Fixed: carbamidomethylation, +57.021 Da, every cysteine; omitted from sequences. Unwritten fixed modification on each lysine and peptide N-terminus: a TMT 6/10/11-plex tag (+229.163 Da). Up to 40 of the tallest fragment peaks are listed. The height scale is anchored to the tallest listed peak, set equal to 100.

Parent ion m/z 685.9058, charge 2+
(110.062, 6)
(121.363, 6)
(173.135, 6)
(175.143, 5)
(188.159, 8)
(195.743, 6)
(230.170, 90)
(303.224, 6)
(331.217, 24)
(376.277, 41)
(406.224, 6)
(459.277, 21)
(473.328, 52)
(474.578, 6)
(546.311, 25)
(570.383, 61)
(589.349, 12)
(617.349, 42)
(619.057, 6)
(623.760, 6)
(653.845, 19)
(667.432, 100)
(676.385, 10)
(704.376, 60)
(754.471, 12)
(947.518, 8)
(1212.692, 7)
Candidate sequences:
1. TQSASPPPK [almost certain, 99%]
Modified residues: only the fixed ones | Chemical formula: C55[13C]8H105N13[15N]2O18 | Precursor error: -0.0 ppm | Intensity explained: 85% | Bond coverage: 8 of 8 | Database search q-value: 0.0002 | Residues the ladder does not order: none
Matched peaks: 376.277 is y(1) | 473.328 is y(2) | 570.383 is y(3) | 667.432 is y(4) | 754.471 is y(5) | 331.217 is b(1) | 459.277 is b(2) | 546.311 is b(3) | 617.349 is b(4) | 704.376 is b(5) | 303.224 is a(1) | 589.349 is a(4) | 676.385 is a(5) | 230.170 is whole tag

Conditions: Sample organism: Homo sapiens. Sample details: material: secretome (cell culture supernatant). The digestion used trypsin. Note that the instrument was Q Exactive.